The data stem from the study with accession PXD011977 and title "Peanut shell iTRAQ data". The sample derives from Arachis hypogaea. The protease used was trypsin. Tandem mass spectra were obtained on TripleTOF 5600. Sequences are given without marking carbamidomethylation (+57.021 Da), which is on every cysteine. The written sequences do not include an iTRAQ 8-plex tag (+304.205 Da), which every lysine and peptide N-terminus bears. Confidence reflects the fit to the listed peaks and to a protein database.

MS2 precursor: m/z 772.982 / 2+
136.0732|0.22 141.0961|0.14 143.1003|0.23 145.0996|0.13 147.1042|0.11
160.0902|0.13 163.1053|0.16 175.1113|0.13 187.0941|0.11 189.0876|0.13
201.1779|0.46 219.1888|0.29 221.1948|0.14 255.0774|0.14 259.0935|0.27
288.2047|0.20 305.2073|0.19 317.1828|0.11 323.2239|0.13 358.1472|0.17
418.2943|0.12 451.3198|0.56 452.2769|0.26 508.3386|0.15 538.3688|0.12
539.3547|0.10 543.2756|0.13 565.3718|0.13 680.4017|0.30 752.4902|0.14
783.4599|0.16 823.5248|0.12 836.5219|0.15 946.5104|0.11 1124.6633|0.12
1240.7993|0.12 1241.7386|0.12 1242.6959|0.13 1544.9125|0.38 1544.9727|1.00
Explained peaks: 451.32 is y1; 452.28 is b1; 565.37 is b2; 680.40 is b3
Ranking:
1. FLDVTLTK | 0.90
PTMs: only the fixed ones
Chemical formula: C58[13C]14H121N15[15N]2O19
Calculated mass: 1543.9435 Da
Explained intensity: 16%